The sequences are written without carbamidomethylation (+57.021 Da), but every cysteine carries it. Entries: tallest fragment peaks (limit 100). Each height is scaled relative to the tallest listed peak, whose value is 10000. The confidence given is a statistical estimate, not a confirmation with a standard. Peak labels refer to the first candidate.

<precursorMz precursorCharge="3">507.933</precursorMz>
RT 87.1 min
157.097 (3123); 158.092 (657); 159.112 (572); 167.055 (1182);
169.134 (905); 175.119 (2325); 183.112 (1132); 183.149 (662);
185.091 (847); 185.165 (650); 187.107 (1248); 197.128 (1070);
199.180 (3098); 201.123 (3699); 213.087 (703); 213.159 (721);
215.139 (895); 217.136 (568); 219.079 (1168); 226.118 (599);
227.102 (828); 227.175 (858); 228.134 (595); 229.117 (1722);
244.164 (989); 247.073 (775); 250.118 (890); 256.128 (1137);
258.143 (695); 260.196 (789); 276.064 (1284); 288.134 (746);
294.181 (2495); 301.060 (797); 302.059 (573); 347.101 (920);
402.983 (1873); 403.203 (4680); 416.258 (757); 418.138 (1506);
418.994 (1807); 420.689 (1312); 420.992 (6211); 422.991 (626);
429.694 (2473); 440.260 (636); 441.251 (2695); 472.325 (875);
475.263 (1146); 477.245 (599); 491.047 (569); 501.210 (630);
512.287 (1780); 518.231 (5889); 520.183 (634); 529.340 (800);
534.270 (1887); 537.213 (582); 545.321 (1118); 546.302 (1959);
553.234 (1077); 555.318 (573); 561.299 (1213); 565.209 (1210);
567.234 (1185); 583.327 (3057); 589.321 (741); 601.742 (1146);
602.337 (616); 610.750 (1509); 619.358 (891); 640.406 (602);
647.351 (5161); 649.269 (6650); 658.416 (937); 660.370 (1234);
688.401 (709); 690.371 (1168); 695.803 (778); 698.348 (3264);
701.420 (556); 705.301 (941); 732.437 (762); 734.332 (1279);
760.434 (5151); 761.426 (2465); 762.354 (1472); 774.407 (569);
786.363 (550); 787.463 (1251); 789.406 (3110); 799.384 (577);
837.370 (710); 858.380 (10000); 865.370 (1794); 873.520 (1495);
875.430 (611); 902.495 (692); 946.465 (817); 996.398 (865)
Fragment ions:
m/z 175.119: y1+
m/z 403.203: y4+
m/z 518.231: y5+
m/z 649.269: y6+
m/z 762.354: y7+
m/z 875.430: y8+
m/z 946.465: y9+
m/z 477.245: b4+
m/z 647.351: b6+
m/z 760.434: b7+
m/z 873.520: b8+
m/z 158.092: y1-NH3+
m/z 501.210: y5-NH3+
m/z 183.149: a2+
m/z 619.358: a6+
m/z 732.437: a7+
m/z 418.138: internal MDGN
m/z 534.270: internal PEHVA
Peptide: LPEHVAIIMDGNGR
Confidence in the match: confident
Matched intensity: 27% | Bond coverage: 8 of 13 | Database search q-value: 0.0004 | Protein: Isoprenyl transferase (uppS, O67291) | Measured neutral mass: 1520.777 Da

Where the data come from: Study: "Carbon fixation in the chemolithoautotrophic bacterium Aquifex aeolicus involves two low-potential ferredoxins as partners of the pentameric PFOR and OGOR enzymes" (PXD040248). Species of origin: Aquifex aeolicus. Sample conditions: strain: VF5; material: cells; medium: SME mineral medium with thiosulfate under H2/CO2; time: late exponential phase; extract: total protein extract (5% SDS), S-Trap digestion. Cleaved with trypsin. Run on Q Exactive, fragmented with HCD.